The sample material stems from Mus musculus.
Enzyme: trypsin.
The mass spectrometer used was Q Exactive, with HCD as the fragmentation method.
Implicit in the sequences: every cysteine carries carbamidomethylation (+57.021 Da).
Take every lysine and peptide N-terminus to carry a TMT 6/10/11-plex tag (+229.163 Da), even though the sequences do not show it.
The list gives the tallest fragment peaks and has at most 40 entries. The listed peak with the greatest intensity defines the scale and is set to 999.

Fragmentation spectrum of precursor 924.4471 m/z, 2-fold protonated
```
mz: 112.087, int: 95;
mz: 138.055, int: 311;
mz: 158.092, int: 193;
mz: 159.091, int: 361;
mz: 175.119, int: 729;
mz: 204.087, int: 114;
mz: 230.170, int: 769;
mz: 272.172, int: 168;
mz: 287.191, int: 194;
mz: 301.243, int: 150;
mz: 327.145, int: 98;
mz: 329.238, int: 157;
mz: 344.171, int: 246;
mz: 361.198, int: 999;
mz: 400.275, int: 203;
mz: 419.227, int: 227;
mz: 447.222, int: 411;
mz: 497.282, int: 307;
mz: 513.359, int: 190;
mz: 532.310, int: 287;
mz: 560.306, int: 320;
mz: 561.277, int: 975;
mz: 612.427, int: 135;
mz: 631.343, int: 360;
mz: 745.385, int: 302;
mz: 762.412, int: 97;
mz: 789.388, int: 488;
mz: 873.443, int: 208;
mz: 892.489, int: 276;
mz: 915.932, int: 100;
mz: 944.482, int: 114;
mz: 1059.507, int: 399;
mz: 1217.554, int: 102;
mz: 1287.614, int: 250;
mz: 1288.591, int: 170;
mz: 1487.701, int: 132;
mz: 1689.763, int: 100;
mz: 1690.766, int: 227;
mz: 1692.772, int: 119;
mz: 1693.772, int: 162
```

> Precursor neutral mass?
1846.880 Da, from (m/z − 1.00728) × 2.

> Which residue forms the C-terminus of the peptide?
Arginine [R].

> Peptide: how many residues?
Peptide length = 14 residues.

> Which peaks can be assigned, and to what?
175.12 (y1 +R) | 361.20 (y2 +W) | 561.28 (y4 +AE) | 789.39 (y6 +LD) | 1217.55 (y10) | 1288.59 (y11 +A) | 287.19 (b1 +G) | 447.22 (b2 +C) | 560.31 (b3 +L) | 631.34 (b4 +A) | 745.39 (b5 +N) | 873.44 (b6 +Q) | 944.48 (b7 +A) | 1059.51 (b8 +D) | 1287.61 (b10 +LD) | 1487.70 (b12 +AE) | 158.09 (y1-NH3) | 344.17 (y2-NH3) | 419.23 (a2) | 532.31 (a3) | 915.93 (precursor-NH3^2) | 112.09 (R-NH3 immonium) | 159.09 (W immonium) | 230.17 (cleaved tag)

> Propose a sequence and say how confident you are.
1. GCLANQADLDAEWR (prob. 99%)